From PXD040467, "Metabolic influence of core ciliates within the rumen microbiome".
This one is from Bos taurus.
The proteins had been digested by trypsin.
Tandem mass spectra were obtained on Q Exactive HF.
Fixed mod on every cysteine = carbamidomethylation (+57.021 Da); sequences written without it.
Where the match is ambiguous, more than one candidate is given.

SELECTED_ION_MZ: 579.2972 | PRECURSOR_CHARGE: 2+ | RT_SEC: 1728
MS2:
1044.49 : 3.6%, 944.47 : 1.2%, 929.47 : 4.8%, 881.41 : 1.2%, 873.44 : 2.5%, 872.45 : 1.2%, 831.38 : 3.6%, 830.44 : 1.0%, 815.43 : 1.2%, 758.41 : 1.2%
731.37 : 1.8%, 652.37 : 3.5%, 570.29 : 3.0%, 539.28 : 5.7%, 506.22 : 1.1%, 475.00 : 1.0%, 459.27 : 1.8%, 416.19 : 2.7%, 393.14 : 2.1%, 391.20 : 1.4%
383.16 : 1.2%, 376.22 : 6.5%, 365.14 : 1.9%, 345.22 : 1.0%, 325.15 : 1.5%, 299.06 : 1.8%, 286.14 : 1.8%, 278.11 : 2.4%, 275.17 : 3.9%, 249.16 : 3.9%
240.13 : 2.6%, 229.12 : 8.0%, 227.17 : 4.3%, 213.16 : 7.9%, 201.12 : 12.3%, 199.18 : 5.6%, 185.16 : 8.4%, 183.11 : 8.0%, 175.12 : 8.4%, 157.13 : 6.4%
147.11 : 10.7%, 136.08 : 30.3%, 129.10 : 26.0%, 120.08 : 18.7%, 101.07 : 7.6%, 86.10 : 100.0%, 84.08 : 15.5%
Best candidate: LDGGYIYTAGK [99%]
Modified residues: none
Elemental formula: C53H80N12O17
Calculated mass: 1156.5764 Da
Precursor mass error: +2.9 ppm
Share of listed intensity explained: 70%
Bond coverage: 9 of 10
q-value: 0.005
Peptide ends: one end was not made by the enzyme
Fragment assignments: 147.11 (y1); 275.17 (y3); 376.22 (y4); 539.28 (y5); 652.37 (y6); 815.43 (y7); 872.45 (y8); 929.47 (y9); 1044.49 (y10); 229.12 (b2); 286.14 (b3); 506.22 (b5); 129.10 (y1-18); 325.15 (b4-18); 201.12 (a2); 570.29 (precursor-18^2+); 278.11 (internal-GGY); 391.20 (internal-GGYI); 393.14 (internal-DGGY); 84.08 (Imm-K-17); 86.10 (Imm-L/I); 136.08 (Imm-Y)